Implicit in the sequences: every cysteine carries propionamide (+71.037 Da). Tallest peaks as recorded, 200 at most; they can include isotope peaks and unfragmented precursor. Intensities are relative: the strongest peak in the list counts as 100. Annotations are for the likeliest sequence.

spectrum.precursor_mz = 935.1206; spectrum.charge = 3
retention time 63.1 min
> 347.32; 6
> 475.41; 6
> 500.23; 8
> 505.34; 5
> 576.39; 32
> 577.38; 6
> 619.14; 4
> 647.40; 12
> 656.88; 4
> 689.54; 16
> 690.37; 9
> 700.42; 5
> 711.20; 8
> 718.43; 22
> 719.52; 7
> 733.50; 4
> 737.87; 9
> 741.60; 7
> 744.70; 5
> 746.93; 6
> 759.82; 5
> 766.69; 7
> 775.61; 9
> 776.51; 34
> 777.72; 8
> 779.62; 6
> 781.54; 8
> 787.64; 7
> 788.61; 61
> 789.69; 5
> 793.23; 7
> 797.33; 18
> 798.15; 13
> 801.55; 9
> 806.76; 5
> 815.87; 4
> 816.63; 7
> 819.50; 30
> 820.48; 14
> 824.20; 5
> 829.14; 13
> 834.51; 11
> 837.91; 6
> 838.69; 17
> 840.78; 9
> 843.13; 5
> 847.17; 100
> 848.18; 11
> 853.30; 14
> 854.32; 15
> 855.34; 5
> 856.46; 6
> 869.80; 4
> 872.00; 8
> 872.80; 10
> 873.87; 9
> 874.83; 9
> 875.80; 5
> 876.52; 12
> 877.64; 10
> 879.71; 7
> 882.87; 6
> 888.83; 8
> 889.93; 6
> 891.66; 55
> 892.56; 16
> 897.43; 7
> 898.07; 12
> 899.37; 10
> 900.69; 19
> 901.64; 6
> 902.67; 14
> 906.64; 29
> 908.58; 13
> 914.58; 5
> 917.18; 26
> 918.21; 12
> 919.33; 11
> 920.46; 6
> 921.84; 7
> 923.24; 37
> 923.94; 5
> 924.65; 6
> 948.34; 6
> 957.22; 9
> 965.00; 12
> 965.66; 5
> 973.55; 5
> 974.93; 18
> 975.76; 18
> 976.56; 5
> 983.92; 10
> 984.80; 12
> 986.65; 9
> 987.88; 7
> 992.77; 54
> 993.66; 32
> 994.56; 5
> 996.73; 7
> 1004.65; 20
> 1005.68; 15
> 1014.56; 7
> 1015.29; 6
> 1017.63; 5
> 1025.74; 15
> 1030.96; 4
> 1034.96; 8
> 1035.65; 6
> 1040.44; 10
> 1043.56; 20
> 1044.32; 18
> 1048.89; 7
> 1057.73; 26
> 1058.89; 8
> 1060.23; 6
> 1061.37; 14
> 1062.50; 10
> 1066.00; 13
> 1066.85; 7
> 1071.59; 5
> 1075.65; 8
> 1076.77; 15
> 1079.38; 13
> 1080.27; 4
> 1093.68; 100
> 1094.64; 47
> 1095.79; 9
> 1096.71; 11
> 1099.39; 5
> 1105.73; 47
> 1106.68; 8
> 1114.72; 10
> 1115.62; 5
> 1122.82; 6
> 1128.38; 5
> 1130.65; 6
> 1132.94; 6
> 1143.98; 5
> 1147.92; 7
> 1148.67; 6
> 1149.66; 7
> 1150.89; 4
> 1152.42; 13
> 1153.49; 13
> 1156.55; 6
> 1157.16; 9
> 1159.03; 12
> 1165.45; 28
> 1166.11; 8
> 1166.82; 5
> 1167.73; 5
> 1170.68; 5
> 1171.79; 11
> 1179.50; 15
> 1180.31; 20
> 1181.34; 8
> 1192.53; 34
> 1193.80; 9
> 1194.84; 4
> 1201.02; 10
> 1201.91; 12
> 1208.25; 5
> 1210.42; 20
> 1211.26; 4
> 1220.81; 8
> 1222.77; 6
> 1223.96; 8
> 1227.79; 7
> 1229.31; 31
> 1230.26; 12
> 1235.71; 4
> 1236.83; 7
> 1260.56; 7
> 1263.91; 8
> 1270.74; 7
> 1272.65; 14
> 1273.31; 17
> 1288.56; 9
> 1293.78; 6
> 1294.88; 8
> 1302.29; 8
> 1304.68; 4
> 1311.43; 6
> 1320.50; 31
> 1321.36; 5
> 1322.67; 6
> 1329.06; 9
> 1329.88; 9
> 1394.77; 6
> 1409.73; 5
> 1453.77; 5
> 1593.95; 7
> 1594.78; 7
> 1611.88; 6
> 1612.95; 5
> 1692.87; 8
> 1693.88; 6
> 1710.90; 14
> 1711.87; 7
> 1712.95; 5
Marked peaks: y3 = 347.32; y4 = 475.41; y5 = 576.39; y5 13C = 577.38; b6 = 647.40; y6 = 689.54; y6 13C = 690.37; b7-H2O = 700.42; b7 = 718.43; b7 13C = 719.52; y14^2+ = 741.60; y7 = 776.51; b8 = 819.50; b8 13C = 820.48; b19-H2O^2+ = 847.17; y17^2+ = 872.00; b9 = 876.52; y8 = 891.66; y8 13C = 892.56; y18^2+ = 900.69; b20^2+ = 906.64; b21^2+ = 957.22; y9 = 992.77; y9 13C = 993.66; b11 = 1004.65; b11 13C = 1005.68; b12-H2O or y22^2+ = 1043.56; y10-H2O = 1075.65; y23^2+ = 1079.38; y10 = 1093.68; y10 13C = 1094.64; b24-H2O^2+ = 1105.73; b24^2+ = 1114.72; b13-H2O = 1130.65; y25^2+ = 1210.42; b26^2+ = 1229.31; b14 = 1235.71; b27^2+ = 1272.65; y27^2+ = 1288.56; y12 = 1293.78; b15-H2O = 1304.68; b28-H2O^2+ = 1320.50; b15 = 1322.67; y13 = 1394.77; b16 = 1409.73; b18 = 1611.88; b18 13C = 1612.95; b19-H2O = 1692.87; b19-H2O 13C = 1693.88; b19 = 1710.90; b19 13C = 1711.87
ID: DIGVDFATGGAGSSSSTTVTTDSITQSLK
Probability correct: 0.99
PTMs: none
Monoisotopic mass: 2802.3407 Da
Bonds covered: 22 of 28
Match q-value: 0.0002
Observed mass: 2802.340 Da
Order taken from the database: D1-I2, G3-V4, D5-F6, G10-A11, L28-K29

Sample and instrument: Sample conditions: run type: fraction series; organism: Methanosaeta and Candidatus Velamenicoccus archaeovorus (enrichment culture); material: cells; medium: methanogenic medium with limonene as carbon source; extract: 10 000 S pellet (10kS cells); fraction: gel slice 04. The protease used was trypsin. Fragmentation was carried out by CID, with LTQ Orbitrap Velos as the instrument. The fragment scans are low resolution (about ±0.5 m/z).